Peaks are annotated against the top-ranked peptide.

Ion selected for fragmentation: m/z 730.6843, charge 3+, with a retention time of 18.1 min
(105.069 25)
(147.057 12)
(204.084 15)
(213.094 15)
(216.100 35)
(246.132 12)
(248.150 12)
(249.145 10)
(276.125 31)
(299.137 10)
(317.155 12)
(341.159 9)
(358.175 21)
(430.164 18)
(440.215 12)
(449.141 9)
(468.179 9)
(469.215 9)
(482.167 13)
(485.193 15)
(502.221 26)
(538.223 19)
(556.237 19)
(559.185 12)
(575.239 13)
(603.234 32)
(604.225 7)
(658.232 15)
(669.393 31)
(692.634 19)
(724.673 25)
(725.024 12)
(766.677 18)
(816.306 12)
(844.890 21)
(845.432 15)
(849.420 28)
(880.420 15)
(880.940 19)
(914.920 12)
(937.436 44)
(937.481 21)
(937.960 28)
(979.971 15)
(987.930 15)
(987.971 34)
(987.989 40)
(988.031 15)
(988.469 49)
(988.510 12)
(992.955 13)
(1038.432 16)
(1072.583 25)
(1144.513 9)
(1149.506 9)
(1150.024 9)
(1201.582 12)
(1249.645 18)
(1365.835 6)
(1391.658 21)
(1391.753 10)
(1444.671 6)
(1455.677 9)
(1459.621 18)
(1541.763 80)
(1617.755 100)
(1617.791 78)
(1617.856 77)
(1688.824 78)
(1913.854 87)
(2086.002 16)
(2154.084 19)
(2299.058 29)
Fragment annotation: 1617.79: y15, 1688.82: y16, 988.47: y19²⁺ iso1, 216.10: b2, 987.97: y19²⁺, 502.22: b5, 724.67: parent-H2O³⁺, 556.24: b6-NH3, 2086.00: y20-NH3, 485.19: b5-NH3, 880.42: y17²⁺, 440.22: internal PEAAA, 725.02: parent-NH3³⁺, 299.14: b3-H2O
Match: SQTNAAPEAAANDVYRGPETK
ID confidence: low

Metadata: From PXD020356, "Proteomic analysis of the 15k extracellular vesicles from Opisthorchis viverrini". Taxonomy: Opisthorchis viverrini. Recorded for this sample: material: extracellular vesicles pelleting at 15,000 g (microvesicles); extract: EV cargo (luminal) proteins. Proteolytic enzyme: trypsin. MS instrument: TripleTOF 6600.